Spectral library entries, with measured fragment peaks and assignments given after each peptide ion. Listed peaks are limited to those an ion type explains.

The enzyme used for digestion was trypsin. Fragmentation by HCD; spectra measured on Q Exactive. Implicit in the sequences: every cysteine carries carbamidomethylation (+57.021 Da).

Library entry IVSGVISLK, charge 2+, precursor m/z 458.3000
- (72.082,290) (imm V)
- (84.082,78) (imm K-NH3)
- (86.097,999) (imm L/I)
- (129.103,103) (y1-H2O+)
- (130.087,32) (y1-NH3+)
- (147.113,65) (y1+)
- (169.098,23) (internal VS-H2O)
- (173.129,29) (internal IS-CO)
- (185.166,609) (a2+)
- (187.109,44) (internal VS)
- (201.124,48) (internal IS)
- (213.161,219) (b2+)
- (244.130,46) (internal VSG)
- (260.198,27) (y2+)
- (329.220,17) (y3-H2O+)
- (347.231,87) (y3+)
- (357.215,26) (b4+)
- (460.314,31) (y4+)
- (616.404,36) (y6+)
- (703.438,469) (y7+)
- (802.506,52) (y8+)
Estimated probability: 99%

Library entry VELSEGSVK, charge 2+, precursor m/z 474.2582
- (72.082,999) (imm V)
- (84.045,125) (imm E-H2O)
- (84.082,289) (imm K-NH3)
- (86.097,718) (imm L/I)
- (102.056,196) (imm E)
- (129.103,400) (y1-H2O+)
- (130.087,74) (y1-NH3+)
- (147.113,137) (y1+)
- (201.124,786) (a2+)
- (217.083,35) (internal SE)
- (229.119,640) (b2+)
- (390.237,93) (y4+)
- (519.274,48) (y5+)
- (606.312,291) (y6+)
- (701.389,48) (y7-H2O+)
- (719.397,687) (y7+)
- (848.439,156) (y8+)
Estimated probability: 99%